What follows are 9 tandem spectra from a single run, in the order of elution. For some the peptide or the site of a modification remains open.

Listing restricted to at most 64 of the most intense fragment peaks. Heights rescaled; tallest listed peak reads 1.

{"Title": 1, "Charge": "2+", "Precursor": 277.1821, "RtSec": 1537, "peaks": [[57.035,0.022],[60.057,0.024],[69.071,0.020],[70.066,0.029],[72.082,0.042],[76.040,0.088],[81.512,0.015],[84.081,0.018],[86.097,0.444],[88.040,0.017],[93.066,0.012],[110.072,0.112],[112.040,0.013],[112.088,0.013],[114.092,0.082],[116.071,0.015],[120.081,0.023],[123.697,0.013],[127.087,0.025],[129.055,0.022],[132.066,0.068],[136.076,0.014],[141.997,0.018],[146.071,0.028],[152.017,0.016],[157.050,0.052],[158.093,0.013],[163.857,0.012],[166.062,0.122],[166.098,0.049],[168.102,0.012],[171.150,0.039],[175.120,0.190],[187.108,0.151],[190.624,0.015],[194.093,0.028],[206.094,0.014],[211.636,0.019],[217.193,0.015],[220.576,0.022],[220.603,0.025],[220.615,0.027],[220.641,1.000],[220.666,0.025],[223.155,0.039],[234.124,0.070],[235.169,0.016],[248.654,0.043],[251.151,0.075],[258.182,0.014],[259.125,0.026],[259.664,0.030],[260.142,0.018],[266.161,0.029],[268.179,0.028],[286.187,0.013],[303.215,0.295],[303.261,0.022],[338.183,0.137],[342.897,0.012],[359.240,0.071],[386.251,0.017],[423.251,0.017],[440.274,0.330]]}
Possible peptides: unassigned

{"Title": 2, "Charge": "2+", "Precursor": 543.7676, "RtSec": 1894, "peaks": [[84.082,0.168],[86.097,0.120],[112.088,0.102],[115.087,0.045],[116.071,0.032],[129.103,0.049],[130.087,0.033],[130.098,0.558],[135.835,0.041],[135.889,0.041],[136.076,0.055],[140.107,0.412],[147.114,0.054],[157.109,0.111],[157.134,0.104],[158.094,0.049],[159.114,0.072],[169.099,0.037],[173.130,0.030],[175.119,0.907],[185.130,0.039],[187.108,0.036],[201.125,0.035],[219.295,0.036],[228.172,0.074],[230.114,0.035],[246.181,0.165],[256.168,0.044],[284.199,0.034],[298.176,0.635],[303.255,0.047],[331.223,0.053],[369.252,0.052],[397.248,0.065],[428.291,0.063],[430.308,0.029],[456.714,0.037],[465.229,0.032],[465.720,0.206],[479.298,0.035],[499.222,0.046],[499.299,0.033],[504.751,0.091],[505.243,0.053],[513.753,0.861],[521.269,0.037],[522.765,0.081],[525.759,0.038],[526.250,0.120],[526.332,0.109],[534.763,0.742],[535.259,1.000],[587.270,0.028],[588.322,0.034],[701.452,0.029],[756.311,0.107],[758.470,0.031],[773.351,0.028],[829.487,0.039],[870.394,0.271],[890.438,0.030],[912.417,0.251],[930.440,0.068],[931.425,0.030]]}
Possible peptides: none found

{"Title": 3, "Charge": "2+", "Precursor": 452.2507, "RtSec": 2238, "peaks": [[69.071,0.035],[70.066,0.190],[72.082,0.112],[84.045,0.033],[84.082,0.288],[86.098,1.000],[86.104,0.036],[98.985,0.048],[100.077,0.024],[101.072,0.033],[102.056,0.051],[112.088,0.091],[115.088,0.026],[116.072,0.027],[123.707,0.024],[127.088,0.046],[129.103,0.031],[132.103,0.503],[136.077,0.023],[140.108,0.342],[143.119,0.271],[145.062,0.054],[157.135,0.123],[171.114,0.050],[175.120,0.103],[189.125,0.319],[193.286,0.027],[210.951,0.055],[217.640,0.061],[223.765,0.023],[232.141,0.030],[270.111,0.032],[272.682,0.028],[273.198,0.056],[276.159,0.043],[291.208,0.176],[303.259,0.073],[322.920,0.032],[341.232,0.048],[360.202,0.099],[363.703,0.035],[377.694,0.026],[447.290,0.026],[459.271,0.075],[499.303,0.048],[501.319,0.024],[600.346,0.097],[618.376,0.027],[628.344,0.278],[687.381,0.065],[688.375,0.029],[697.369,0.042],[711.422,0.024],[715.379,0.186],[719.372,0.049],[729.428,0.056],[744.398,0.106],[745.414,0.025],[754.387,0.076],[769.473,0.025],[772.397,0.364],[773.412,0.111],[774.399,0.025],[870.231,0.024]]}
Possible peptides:
1. ALRASESGI 99%
Peaks accounted for:
* 84.045 = Imm-E-H2O
* 86.098 = Imm-L/I
* 102.056 = Imm-E
* 112.088 = Imm-R-NH3
* 132.103 = y1
* 145.062 = internal SG
* 157.135 = a2
* 171.114 = y2-H2O
* 189.125 = y2
* 276.159 = y3
* 341.232 = b3
* 377.694 = b8-H2O 2+
* 499.303 = b5
* 600.346 = a6
* 628.344 = b6
* 687.381 = a7
* 697.369 = b7-H2O
* 715.379 = b7
* 719.372 = y7
* 754.387 = b8-H2O
* 772.397 = b8

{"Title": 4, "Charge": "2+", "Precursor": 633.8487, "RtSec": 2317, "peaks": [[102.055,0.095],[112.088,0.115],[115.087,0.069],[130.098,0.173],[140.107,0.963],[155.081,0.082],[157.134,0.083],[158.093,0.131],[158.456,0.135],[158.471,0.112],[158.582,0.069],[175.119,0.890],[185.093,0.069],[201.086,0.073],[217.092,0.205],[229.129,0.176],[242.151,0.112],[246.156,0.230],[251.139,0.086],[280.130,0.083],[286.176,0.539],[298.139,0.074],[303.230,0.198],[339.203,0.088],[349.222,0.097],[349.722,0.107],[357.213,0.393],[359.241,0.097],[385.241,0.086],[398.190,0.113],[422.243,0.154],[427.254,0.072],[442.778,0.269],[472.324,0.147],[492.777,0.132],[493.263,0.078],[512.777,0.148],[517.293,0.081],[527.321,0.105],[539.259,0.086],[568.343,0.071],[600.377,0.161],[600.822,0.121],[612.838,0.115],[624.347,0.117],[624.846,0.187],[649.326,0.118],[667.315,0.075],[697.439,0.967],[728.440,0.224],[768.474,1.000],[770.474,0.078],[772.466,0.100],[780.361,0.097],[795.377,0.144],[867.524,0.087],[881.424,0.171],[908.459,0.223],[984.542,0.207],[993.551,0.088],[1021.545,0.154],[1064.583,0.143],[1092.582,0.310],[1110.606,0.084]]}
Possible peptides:
1. [Gln->pyro-Glu]-QAAERQQLIAR 98%
Peaks accounted for:
* 102.055 = Imm-E
* 112.088 = Imm-R-NH3
* 155.081 = a2
* 158.093 = y1-NH3
* 175.119 = y1
* 229.129 = y2-NH3
* 246.156 = y2
* 359.241 = y3
* 398.190 = b7 2+
* 442.778 = y7 2+
* 472.324 = y4
* 539.259 = b5
* 600.377 = y5
* 624.846 = p-H2O 2+
* 667.315 = b6
* 728.440 = y6
* 795.377 = b7
* 867.524 = y7-NH3
* 908.459 = b8
* 993.551 = a9
* 1021.545 = b9
* 1064.583 = a10
* 1092.582 = b10

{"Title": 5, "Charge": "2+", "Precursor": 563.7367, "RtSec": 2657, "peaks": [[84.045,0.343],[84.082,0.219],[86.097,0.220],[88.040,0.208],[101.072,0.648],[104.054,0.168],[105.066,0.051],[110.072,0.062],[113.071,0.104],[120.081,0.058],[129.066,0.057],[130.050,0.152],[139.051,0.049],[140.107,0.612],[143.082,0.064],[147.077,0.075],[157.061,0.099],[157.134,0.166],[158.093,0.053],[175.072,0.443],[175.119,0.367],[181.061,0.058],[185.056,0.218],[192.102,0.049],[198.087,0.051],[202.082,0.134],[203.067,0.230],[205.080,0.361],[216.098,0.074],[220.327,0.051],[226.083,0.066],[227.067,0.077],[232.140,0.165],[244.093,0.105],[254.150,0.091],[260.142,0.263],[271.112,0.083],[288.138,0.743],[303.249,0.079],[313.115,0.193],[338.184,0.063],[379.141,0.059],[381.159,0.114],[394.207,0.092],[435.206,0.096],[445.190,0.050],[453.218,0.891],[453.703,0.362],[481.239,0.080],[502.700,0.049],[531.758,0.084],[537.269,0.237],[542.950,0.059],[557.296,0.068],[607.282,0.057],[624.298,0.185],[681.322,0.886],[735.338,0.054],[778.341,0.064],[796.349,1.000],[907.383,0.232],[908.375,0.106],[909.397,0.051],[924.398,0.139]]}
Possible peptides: no peptide assigned

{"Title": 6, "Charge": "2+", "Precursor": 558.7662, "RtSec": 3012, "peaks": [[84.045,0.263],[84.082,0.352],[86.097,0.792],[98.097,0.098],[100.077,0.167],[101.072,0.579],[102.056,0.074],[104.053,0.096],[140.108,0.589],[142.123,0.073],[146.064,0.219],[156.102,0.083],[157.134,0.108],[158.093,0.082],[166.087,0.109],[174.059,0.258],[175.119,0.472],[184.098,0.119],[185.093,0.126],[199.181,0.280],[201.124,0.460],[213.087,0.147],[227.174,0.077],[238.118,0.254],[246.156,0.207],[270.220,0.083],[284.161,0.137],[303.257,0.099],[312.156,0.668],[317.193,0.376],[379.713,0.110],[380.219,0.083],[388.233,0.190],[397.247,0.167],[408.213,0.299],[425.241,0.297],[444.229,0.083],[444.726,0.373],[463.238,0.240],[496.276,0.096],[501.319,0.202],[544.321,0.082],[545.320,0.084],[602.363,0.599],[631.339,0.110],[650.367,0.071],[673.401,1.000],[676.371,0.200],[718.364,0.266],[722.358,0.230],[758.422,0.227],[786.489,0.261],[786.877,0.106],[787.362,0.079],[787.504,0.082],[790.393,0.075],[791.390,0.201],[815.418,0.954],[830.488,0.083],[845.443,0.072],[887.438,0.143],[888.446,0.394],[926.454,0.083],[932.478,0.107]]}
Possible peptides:
1. [Acetyl]-MQPSGWAAAR 99%
Peaks accounted for:
* 84.045 = Imm-Q-NH3
* 101.072 = Imm-Q
* 104.053 = Imm-M
* 146.064 = a1
* 158.093 = y1-NH3
* 174.059 = b1
* 175.119 = y1
* 246.156 = y2
* 317.193 = y3
* 388.233 = y4
* 408.213 = y8 2+
* 463.238 = y9-H2O 2+
* 631.339 = y6
* 718.364 = y7
* 815.418 = y8
* 926.454 = y9-NH3

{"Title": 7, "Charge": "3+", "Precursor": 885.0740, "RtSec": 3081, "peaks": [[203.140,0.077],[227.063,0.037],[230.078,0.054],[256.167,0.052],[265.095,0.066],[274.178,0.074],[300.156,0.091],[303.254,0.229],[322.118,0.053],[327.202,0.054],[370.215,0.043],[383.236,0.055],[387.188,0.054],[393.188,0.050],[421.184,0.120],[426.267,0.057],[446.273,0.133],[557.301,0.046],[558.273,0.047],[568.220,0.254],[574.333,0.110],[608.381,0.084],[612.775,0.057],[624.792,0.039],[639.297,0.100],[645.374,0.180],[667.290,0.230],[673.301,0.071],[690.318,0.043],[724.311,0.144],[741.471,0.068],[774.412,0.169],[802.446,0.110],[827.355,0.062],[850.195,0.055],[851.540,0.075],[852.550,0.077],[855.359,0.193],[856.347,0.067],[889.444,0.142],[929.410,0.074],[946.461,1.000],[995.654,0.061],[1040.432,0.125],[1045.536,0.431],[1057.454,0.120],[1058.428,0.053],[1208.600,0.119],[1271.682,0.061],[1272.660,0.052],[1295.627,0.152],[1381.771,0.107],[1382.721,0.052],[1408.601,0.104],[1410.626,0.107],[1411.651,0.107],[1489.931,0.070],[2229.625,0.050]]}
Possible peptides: none found

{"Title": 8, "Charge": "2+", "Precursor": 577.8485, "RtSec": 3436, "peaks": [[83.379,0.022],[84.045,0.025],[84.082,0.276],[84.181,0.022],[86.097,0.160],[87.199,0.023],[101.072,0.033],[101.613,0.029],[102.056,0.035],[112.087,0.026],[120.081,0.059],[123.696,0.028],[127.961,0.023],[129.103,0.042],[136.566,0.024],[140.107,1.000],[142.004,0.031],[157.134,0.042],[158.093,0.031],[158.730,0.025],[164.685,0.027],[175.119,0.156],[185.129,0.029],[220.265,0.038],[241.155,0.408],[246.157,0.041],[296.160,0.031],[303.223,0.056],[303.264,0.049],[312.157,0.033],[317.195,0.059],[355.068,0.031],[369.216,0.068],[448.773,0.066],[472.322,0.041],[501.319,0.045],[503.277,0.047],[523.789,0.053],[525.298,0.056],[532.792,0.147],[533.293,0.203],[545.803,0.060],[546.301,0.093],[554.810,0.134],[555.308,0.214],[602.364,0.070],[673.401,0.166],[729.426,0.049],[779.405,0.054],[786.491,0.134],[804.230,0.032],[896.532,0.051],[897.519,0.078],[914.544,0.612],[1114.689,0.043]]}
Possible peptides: unassigned

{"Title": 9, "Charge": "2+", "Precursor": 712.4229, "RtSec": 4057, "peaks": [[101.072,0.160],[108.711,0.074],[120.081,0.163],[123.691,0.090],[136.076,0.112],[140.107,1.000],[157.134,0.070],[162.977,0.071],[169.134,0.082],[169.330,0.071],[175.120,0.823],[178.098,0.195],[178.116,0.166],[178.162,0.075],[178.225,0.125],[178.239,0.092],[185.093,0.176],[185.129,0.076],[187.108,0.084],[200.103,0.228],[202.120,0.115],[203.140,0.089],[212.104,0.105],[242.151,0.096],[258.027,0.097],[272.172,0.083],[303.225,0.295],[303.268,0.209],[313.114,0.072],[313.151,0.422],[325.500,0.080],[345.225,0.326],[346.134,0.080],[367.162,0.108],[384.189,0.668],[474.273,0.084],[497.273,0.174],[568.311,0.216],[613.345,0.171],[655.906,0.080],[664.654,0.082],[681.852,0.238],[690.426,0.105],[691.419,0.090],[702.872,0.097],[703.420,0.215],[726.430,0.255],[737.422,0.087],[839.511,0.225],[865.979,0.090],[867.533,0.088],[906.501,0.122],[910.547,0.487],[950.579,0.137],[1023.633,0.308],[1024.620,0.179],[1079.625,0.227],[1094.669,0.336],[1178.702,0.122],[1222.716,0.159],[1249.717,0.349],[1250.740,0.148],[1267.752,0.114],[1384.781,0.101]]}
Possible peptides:
1. [Acetyl]-AAQALALLREVAR 99%
Peaks accounted for:
* 101.072 = Imm-Q
* 157.134 = internal AL-CO
* 175.120 = y1
* 185.093 = b2
* 185.129 = internal AL
* 200.103 = internal AQ
* 313.151 = b3
* 345.225 = y3
* 367.162 = b4-NH3
* 384.189 = b4
* 474.273 = y4
* 497.273 = b5
* 568.311 = b6
* 613.345 = y5-NH3
* 655.906 = y12 2+
* 703.420 = p-H2O 2+
* 726.430 = y6-NH3
* 839.511 = y7-NH3
* 910.547 = y8-NH3
* 950.579 = b9
* 1023.633 = y9-NH3
* 1079.625 = b10
* 1094.669 = y10-NH3
* 1178.702 = b11

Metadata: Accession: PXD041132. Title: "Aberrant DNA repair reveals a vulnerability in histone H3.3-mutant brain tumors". The specimen is from Homo sapiens. The study asks how pediatric glioma histone H3.3 mutations (K27M, G34R, G34V) affect histone modifications alongside aberrant DNA repair. U2OS cells expressing SNAP-tagged wild-type or mutant H3.3 were extracted, and histone bands were profiled for post-translational modifications by label-free LC-MS/MS, with solvent blanks included. The sample: strain: U2OS; material: cells (histone gel bands from total extract). Proteins were proteolysed with trypsin. Peptides were fragmented with HCD and the spectra were recorded on Q Exactive HF.